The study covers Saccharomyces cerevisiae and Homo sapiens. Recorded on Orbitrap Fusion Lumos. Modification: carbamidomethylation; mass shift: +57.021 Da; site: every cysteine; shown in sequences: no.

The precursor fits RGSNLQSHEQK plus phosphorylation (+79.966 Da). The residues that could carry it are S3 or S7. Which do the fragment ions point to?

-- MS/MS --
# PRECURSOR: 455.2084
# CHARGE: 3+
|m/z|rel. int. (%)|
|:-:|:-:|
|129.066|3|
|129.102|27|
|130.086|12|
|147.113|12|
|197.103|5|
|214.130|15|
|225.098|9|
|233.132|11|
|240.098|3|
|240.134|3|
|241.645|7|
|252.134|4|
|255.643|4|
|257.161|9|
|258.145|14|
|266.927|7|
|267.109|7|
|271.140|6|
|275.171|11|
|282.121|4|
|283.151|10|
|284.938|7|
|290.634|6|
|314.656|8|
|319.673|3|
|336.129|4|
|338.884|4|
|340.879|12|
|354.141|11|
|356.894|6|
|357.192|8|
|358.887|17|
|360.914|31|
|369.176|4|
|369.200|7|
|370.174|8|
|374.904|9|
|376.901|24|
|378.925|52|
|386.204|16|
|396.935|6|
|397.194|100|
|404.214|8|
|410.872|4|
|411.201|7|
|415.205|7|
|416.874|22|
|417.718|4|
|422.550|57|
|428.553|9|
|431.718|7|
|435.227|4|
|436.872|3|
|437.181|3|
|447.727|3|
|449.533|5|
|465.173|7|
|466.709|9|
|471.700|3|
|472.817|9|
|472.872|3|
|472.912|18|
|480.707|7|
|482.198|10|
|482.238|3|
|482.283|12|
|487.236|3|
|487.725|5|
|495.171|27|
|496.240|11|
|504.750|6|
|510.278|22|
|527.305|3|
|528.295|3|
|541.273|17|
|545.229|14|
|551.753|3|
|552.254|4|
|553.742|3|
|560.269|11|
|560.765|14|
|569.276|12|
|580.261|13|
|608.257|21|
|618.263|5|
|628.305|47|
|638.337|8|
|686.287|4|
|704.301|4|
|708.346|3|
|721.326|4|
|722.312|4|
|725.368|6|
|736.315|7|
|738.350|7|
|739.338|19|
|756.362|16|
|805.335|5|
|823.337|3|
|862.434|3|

Ion evidence (b4 at 495.171, b5 at 608.257 and y5 at 628.305) fits S3, not S7. S3 carries the modification: RGS[Phospho]NLQSHEQK.

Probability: 99%
Annotated peaks:
- 147.113: y1
- 275.171: y2
- 404.214: y3
- 541.273: y4
- 271.140: y4++
- 628.305: y5
- 314.656: y5++
- 756.362: y6
- 435.227: y7++
- 214.130: b2
- 495.171: b4
- 608.257: b5
- 736.315: b6
- 480.707: b8++
- 545.229: b9++
- 129.102: y1-H2O
- 130.086: y1-NH3
- 257.161: y2-H2O
- 258.145: y2-NH3
- 386.204: y3-H2O
- 738.350: y6-H2O
- 739.338: y6-NH3
- 370.174: y6-NH3++
- 197.103: b2-NH3
- 283.151: b3-H3PO4
- 397.194: b4-H3PO4
- 510.278: b5-H3PO4
- 255.643: b5-H3PO4++
- 638.337: b6-H3PO4
- 319.673: b6-H3PO4++
- 725.368: b7-H3PO4
- 805.335: b7-H2O
- 862.434: b8-H3PO4
- 431.718: b8-H3PO4++
- 471.700: b8-H2O++
- 496.240: b9-H3PO4++
- 560.269: b10-H3PO4++
- 580.261: a5
- 422.550: prec-H3PO4+++
- 449.533: prec-NH3+++
- 225.098: int SH
- 267.109: int HE
- 336.129: int SHE-H2O
- 354.141: int SHE
- 482.198: int QSHE
- 560.765: b10-H3PO4++ M+1